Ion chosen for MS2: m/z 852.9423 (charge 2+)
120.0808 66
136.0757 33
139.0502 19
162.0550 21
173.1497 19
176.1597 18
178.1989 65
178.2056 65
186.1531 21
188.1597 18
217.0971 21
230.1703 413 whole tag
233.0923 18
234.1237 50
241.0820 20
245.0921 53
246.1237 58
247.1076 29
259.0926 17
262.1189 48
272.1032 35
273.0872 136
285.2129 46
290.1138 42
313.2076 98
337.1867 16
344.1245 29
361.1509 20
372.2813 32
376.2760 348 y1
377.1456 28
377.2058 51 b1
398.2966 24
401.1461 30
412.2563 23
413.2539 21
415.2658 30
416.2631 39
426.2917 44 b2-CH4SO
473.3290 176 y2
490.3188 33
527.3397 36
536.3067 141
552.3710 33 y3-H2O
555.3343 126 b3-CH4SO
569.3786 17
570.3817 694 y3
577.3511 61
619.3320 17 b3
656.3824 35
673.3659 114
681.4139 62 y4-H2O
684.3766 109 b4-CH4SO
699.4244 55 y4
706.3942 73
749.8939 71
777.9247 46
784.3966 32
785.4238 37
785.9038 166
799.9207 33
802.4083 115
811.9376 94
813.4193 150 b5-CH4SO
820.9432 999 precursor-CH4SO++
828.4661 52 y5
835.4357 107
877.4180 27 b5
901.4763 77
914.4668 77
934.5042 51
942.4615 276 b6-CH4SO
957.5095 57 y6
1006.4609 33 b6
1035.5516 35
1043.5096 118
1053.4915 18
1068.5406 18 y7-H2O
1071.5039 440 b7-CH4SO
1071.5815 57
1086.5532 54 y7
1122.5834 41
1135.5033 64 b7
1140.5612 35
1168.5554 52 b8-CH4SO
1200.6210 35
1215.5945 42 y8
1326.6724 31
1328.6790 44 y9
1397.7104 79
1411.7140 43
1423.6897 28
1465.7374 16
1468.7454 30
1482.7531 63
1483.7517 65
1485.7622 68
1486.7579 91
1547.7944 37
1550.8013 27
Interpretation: (tmt)-M(ox)LEEEEEPPK(tmt) (confidence 99%)
Modifications: a TMT 6/10/11-plex tag on the N-terminus, oxidation on M1 and a TMT 6/10/11-plex tag on K10
Chemical formula: C68[13C]8H123N13[15N]2O26S
Monoisotopic mass: 1703.8693 Da
Intensity explained: 55%
Bond coverage: 9 of 9
Protein match: Histamine N-methyltransferase (Hnmt, Q91VF2)
Location: 127-136
Protein's organism: Mus musculus
Residues whose order the peaks leave open: none

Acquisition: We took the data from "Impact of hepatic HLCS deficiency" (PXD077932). The analysed material came from Mus musculus. Conditions of this sample: run type: fraction series; material: liver; genotype: Hlcs floxed; time: 24 h fasted; tmt mix: eGFP-injected control and iCre-injected Hlcs liver knockout; fraction: 5. The digestion used trypsin. Fragmentation by HCD; spectra measured on Orbitrap Fusion Lumos.